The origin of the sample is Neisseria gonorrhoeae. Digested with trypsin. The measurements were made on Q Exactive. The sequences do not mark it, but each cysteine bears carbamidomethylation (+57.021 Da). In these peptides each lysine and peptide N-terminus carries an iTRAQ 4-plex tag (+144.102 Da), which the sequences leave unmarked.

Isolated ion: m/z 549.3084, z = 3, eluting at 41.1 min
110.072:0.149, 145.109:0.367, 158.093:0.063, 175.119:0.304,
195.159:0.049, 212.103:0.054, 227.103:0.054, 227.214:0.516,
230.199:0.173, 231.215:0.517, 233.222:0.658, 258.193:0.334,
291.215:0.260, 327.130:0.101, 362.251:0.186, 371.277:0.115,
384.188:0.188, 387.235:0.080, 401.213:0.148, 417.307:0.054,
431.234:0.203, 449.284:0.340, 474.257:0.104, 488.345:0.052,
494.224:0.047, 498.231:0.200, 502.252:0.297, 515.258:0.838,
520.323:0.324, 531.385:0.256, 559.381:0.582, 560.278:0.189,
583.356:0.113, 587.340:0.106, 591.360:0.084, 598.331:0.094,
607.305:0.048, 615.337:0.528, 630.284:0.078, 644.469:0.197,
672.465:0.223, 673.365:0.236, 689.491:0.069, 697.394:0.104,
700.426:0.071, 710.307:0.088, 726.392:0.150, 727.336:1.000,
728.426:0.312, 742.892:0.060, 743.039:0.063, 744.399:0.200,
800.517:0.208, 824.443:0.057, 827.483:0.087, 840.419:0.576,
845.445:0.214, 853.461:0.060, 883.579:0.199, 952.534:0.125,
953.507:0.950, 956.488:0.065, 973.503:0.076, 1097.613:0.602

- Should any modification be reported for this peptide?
  No modification to report.

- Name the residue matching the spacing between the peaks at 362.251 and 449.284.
  The observed gap, 87.033, agrees with the residue mass of serine (S), 87.032.

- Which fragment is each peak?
  110.072	immonium H
145.109	cleaved tag
291.215	y1
362.251	y2
449.284	y3
474.257	a3
502.252	b3
520.323	y4
587.340	a4
591.360	y5
615.337	b4
700.426	a5
728.426	b5
827.483	b6

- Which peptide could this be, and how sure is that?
  1. HGYLLVNNAASAK, good
Probable second peptide in the scan: KAAIQTALEGQAR, 3+, precursor 548.99. Ions: y1 175.119, y4 431.234, b2 488.345, b3 559.381, y5 560.278, b4 672.465, y6 673.365, y7 744.399, y8 845.445, y9 973.503